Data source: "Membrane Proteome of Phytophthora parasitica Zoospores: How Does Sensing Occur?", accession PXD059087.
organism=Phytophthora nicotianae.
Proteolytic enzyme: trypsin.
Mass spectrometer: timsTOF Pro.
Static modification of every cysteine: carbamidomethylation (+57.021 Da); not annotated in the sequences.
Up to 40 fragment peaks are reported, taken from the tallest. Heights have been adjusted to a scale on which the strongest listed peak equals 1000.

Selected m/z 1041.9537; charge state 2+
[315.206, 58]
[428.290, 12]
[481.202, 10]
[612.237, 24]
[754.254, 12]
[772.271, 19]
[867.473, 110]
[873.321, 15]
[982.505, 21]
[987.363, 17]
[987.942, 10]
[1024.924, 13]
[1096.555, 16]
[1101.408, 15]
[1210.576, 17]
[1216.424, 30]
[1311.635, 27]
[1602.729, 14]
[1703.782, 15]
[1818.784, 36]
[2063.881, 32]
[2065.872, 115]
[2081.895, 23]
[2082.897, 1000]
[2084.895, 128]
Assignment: TYDTMCTNNDPNNNLPAK
Confidence: firm, 99%
Chemical formula: C84H131N25O33S2; Monoisotopic mass: 2081.8783 Da; Intensity explained: 82%; Bonds covered: 11 of 17; Order taken from the database: T1-Y2, P11-N14, P16-K18
Fragment matches: 315.21 -> y3, 428.29 -> y4, 867.47 -> y8, 982.51 -> y9, 1096.56 -> y10, 1210.58 -> y11, 1311.64 -> y12, 1602.73 -> y14, 1703.78 -> y15, 1818.78 -> y16, 481.20 -> b4, 612.24 -> b5, 772.27 -> b6, 873.32 -> b7, 987.36 -> b8, 1101.41 -> b9, 1216.42 -> b10, 754.25 -> b6-H2O, 2082.90 -> precursor